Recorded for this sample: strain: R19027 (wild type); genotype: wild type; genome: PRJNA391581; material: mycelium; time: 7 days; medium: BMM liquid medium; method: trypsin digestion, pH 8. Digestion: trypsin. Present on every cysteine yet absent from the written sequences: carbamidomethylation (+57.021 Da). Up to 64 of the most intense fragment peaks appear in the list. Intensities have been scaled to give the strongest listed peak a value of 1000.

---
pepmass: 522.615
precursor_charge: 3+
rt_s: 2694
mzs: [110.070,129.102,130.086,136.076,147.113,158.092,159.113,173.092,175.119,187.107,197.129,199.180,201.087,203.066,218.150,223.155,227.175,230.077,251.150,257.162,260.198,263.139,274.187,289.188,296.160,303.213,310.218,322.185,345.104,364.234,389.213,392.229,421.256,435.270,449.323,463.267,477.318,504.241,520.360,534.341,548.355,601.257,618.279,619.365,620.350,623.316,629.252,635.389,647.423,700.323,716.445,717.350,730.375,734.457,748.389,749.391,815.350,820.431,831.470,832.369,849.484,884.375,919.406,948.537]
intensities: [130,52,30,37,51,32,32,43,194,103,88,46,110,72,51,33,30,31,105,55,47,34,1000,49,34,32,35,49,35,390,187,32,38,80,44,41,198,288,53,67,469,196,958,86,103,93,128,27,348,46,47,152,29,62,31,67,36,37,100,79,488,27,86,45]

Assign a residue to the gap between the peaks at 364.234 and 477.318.
That is a gap of 113.084, so it matches leucine or isoleucine (L/I) (residue mass 113.084).

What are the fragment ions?
y1 +R	175.119
y2 +V	274.187
y3 +D	389.213
y4 +D	504.241
y5 +N	618.279
y6 +V	717.350
y7 +D	832.369
y8 +S	919.406
b2 +LL	227.175
b3 +H	364.234
b4 +L	477.318
b5 +A	548.355
b6 +V	647.423
b7 +S	734.457
b8 +D	849.484
y1-NH3	158.092
y2-NH3	257.162
y5-NH3	601.257
y6-NH3	700.323
y7-NH3	815.350
b7-H2O	716.445
b8-H2O	831.470
a2	199.180
a4	449.323
a5	520.360
internal VS-CO	159.113
internal VS	187.107
internal SD	203.066
internal LH-CO	223.155
internal ND	230.077
internal LH	251.150
internal HLA	322.185
internal NDD	345.104
internal HLAV	421.256
internal LHLA	435.270
Imm-H	110.070

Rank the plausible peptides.
LLHLAVSDVNDDVR
Reliability: firm

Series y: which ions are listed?
y1, y2, y3, y4, y5, y6, y7 and y8.